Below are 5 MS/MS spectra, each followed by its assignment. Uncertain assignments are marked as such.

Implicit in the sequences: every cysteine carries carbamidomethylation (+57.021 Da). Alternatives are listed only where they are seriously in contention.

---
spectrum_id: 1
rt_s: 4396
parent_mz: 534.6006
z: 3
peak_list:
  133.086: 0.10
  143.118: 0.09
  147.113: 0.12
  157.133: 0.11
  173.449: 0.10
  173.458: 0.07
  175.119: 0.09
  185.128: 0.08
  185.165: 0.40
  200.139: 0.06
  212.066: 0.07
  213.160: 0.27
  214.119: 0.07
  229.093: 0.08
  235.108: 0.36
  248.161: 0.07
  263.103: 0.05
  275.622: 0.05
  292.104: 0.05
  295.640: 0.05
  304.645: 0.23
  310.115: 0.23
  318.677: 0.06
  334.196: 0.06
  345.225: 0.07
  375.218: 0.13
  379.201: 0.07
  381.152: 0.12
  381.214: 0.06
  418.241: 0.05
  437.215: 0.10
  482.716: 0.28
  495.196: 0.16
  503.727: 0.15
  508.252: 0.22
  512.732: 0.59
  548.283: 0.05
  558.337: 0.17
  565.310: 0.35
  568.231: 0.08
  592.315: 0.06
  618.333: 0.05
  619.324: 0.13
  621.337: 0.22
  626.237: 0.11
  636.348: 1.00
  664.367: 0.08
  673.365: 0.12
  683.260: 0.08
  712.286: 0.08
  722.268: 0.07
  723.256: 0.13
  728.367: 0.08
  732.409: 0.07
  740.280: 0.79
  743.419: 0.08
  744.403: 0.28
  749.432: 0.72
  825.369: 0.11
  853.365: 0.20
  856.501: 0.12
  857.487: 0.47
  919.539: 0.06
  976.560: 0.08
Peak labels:
| m/z | ion |
|---|---|
| 636.348 | y5 |
| 740.280 | b8 |
| 749.432 | y6 |
| 565.310 | y4 |
| 310.115 | b3 |
| 853.365 | b9 |
| 495.196 | b5 |
| 375.218 | y6 2+ |
| 723.256 | b8-NH3 |
| 619.324 | y5-NH3 |
| 381.152 | b4 |
| 147.113 | y1 |
| 157.133 | int LA-CO |
| 825.369 | a9 |
| 626.237 | b6 |
| 185.128 | int LA |
| 712.286 | a8 |
| 683.260 | b7 |
| 976.560 | y9 |
| 722.268 | b8-H2O |
| 732.409 | y6-NH3 |
| 318.677 | y5 2+ |
| 919.539 | y8 |
| 548.283 | y4-NH3 |
| 618.333 | y5-H2O |
| 292.104 | b3-H2O |
| 418.241 | y3 |
Candidate sequences:
1. DGHANMGGILAFRDK 99%
Calculated monoisotopic mass: 1600.7780 Da | Error: +1.2 ppm | Matched intensity: 48% | Bond coverage: 11 of 14 | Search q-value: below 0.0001

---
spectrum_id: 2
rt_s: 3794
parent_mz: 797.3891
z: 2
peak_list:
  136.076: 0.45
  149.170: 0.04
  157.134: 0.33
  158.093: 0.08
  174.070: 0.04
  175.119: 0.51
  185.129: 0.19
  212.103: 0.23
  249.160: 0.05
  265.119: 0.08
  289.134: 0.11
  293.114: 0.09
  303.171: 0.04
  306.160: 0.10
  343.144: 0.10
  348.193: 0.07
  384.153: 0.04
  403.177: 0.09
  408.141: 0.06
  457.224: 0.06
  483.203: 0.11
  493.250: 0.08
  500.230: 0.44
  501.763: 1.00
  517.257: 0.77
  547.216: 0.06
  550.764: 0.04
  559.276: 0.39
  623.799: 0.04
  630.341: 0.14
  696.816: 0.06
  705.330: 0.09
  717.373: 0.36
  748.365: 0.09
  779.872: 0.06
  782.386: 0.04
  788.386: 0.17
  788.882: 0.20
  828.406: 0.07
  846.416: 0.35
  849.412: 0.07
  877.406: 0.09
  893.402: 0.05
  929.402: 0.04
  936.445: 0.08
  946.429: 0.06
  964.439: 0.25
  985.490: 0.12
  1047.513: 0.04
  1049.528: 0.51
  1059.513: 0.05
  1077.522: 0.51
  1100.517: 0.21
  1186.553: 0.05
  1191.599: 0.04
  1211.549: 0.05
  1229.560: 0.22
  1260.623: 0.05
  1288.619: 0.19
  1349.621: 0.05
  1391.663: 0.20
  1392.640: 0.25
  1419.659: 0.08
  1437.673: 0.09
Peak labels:
| m/z | ion |
|---|---|
| 501.763 | y8 2+ |
| 517.257 | y4 |
| 175.119 | y1 |
| 1049.528 | a9 |
| 1077.522 | b9 |
| 136.076 | immonium Y |
| 500.230 | y4-NH3 |
| 559.276 | y9 2+ |
| 717.373 | y6 |
| 846.416 | y7 |
| 157.134 | a2 |
| 964.439 | b8 |
| 212.103 | int PN |
| 1229.560 | y10-NH3 |
| 1100.517 | y9-NH3 |
| 788.882 | precursor-NH3 2+ |
| 1391.663 | a12 |
| 185.129 | b2 |
| 1288.619 | b11 |
| 788.386 | precursor-H2O 2+ |
| 630.341 | y5 |
| 985.490 | y8-NH3 |
| 289.134 | y2-NH3 |
| 343.144 | int PNM |
| 306.160 | y2 |
| 748.365 | b6 |
| 293.114 | int YE |
| 403.177 | y3-NH3 |
| 877.406 | b7 |
| 705.330 | y11 2+ |
| 158.093 | y1-NH3 |
| 1419.659 | b12 |
| 936.445 | a8 |
| 265.119 | int YE-CO |
| 493.250 | y8-NH3 2+ |
| 828.406 | y7-H2O |
| 348.193 | b3 |
| 849.412 | a7 |
| 696.816 | y11-NH3 2+ |
| 408.141 | int YED |
| 946.429 | b8-H2O |
| 1260.623 | a11 |
| 1059.513 | b9-H2O |
| 623.799 | y10 2+ |
| 550.764 | y9-NH3 2+ |
Candidate sequences:
1. ALYEDRESIPNMR 99%
Calculated monoisotopic mass: 1592.7617 Da | Error: +1.2 ppm | Matched intensity: 89% | Bond coverage: 10 of 12 | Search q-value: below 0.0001

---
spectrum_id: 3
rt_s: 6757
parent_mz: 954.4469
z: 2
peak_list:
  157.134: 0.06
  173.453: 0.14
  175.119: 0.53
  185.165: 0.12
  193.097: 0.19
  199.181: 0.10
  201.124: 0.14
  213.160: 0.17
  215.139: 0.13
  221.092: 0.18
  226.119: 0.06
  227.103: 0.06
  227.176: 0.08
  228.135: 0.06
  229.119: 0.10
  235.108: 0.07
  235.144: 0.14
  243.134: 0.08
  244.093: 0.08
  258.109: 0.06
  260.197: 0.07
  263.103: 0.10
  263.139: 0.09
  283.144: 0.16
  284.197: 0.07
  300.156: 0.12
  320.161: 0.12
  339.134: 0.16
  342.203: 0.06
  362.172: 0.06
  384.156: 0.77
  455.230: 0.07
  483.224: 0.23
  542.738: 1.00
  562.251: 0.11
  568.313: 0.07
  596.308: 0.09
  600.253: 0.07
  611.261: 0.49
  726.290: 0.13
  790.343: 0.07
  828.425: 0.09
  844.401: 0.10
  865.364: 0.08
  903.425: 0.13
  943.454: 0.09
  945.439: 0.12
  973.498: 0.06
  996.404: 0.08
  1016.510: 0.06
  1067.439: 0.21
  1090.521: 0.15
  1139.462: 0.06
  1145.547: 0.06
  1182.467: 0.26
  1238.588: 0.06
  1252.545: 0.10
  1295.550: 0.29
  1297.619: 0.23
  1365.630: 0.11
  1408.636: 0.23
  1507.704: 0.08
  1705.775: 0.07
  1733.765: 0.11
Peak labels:
| m/z | ion |
|---|---|
| 542.738 | y8 2+ |
| 384.156 | b3 |
| 175.119 | y1 |
| 611.261 | y4 |
| 1295.550 | y10-NH3 |
| 1182.467 | y9-NH3 |
| 1408.636 | y11-NH3 |
| 483.224 | b4 |
| 1297.619 | b11 |
| 1067.439 | y8-NH3 |
| 193.097 | a2 |
| 221.092 | b2 |
| 213.160 | int VL |
| 235.144 | int YV-CO |
| 201.124 | int LD-CO |
| 726.290 | y5 |
| 300.156 | int LDA |
| 945.439 | precursor-H2O 2+ |
| 185.165 | int VL-CO |
| 1733.765 | b14 |
| 229.119 | int LD |
| 199.181 | int LL-CO |
| 844.401 | y13 2+ |
| 596.308 | b5 |
| 263.139 | int YV |
| 996.404 | y7-NH3 |
| 1507.704 | y12-NH3 |
| 227.176 | int LL |
| 865.364 | y6-NH3 |
| 455.230 | a4 |
| 600.253 | y9 2+ |
| 568.313 | a5 |
| 1705.775 | a14 |
| 342.203 | int LLD |
Candidate sequences:
1. GYYVLLDAMRDCFER 99%
Calculated monoisotopic mass: 1906.8706 Da | Error: +4.5 ppm | Matched intensity: 72% | Bond coverage: 9 of 14 | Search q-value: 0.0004

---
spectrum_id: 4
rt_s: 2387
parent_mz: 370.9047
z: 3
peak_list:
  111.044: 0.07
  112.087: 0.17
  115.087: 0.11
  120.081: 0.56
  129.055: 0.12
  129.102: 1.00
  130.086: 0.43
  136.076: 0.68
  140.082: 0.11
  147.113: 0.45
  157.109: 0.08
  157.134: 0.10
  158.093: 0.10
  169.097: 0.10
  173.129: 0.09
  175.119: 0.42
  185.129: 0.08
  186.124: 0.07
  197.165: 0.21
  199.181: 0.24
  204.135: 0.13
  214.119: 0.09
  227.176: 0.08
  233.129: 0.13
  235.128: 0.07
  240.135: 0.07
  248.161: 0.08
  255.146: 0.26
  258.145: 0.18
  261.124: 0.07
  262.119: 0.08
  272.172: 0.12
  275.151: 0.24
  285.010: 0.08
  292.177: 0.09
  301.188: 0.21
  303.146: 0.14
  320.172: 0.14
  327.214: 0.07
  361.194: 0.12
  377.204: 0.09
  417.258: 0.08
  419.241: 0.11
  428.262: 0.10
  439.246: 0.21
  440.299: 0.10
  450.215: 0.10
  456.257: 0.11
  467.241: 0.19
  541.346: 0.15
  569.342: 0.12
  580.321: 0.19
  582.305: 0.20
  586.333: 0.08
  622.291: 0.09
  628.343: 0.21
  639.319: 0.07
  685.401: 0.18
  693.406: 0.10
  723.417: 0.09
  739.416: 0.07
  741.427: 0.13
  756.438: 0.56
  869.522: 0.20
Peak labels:
| m/z | ion |
|---|---|
| 129.102 | y1-H2O |
| 756.438 | y7 |
| 147.113 | y1 |
| 130.086 | y1-NH3 |
| 301.188 | y3 |
| 869.522 | y8 |
| 685.401 | y6 |
| 112.087 | immonium R-NH3 |
| 204.135 | y2 |
| 456.257 | int AVRE |
| 440.299 | int LAVR |
| 586.333 | y5 |
| 327.214 | int AVR |
| 186.124 | y2-H2O |
| 739.416 | y7-NH3 |
Candidate sequences:
1. KILAVREPGK 99%
Calculated monoisotopic mass: 1109.6921 Da | Error: +0.2 ppm | Matched intensity: 34% | Bond coverage: 7 of 9 | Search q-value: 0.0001

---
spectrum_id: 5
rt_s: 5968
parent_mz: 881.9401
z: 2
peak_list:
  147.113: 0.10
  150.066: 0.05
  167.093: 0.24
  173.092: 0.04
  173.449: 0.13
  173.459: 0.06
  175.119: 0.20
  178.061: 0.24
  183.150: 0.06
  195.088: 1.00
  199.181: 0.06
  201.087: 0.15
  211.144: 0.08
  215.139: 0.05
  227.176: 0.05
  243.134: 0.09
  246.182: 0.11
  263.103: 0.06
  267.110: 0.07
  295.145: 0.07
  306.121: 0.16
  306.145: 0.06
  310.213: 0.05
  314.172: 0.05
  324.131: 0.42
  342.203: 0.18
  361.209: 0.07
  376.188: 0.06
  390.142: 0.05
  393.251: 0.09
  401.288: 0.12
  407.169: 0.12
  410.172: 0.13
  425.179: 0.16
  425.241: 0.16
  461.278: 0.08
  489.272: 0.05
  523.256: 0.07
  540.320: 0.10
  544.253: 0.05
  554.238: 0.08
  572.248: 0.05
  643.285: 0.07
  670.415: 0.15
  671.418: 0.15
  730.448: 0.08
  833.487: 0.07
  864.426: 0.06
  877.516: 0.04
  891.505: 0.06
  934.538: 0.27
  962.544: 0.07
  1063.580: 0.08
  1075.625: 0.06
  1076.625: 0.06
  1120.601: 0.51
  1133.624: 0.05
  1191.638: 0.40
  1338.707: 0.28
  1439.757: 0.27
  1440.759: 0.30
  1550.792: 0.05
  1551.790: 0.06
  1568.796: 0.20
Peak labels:
| m/z | ion |
|---|---|
| 195.088 | b2 |
| 1120.601 | y10 |
| 324.131 | b3 |
| 1191.638 | y11 |
| 1440.759 | y13 iso1 |
| 1338.707 | y12 |
| 934.538 | y8 |
| 1439.757 | y13 |
| 167.093 | a2 |
| 1568.796 | y14 |
| 175.119 | y1 |
| 306.121 | b3-H2O |
| 425.179 | b4 |
| 407.169 | b4-H2O |
| 401.288 | y3 |
| 243.134 | int LE |
| 554.238 | b5-H2O |
| 1063.580 | y9 |
| 730.448 | y6 |
| 643.285 | b6 |
| 267.110 | int HE |
| 199.181 | int LI-CO |
| 1551.790 | y14-H2O iso1 |
| 1550.792 | y14-H2O |
| 544.253 | a5 |
| 227.176 | int LI |
| 572.248 | b5 |
| 215.139 | int LE-CO |
| 877.516 | y7 |
Candidate sequences:
1. GHETFAGEGFSLELIR 50%
2. GHETFAGEGFSIELIR 50%

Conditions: In terms of species, the sample is from Fusobacterium nucleatum subsp. nucleatum ATCC 23726. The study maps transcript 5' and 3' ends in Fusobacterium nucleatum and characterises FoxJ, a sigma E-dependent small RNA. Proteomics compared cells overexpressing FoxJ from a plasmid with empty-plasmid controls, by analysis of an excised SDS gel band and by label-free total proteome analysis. Proteins were digested with trypsin. MS/MS on Orbitrap Fusion, fragmentation by HCD.